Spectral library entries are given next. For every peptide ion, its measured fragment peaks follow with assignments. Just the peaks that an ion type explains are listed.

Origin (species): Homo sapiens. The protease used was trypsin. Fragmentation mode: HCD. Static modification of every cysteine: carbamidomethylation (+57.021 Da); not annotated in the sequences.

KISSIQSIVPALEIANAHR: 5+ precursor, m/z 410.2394
141.102	46	int. PA-CO
157.134	18	int. AL-CO
169.097	92	int. PA
169.132	6	int. VP-CO
173.129	69	int. IS-CO
175.119	41	y1
185.129	15	int. AL
197.129	26	int. VP
201.123	38	int. IS
214.192	7	a2
215.139	43	int. LE-CO
224.176	5	b2-H2O
242.188	5	b2
243.134	32	int. LE
268.165	5	int. VPA
282.181	52	int. PAL
312.182	16	y2
314.170	9	int. ALE
329.222	5	b3
366.187	5	y3-NH3
388.255	13	a4
396.710	6	y7-H2O++
398.241	21	b4-H2O
416.251	37	b4
428.252	7	int. QSIV
480.230	8	y4-NH3
497.258	48	y4
501.341	16	a5
511.326	9	b5-H2O
524.310	6	int. PALEI
529.335	24	b5
546.298	7	y10++
551.267	11	y5-NH3
568.295	100	y5
657.391	5	b6
681.379	55	y6
726.415	9	b7-H2O
744.424	11	b7
792.411	7	y7-H2O
793.403	6	y7-NH3
810.422	44	y7
839.500	6	b8-H2O
857.508	14	b8
923.506	29	y8
938.570	6	b9-H2O
956.587	8	b9
994.544	18	y9
Conf.: 0.99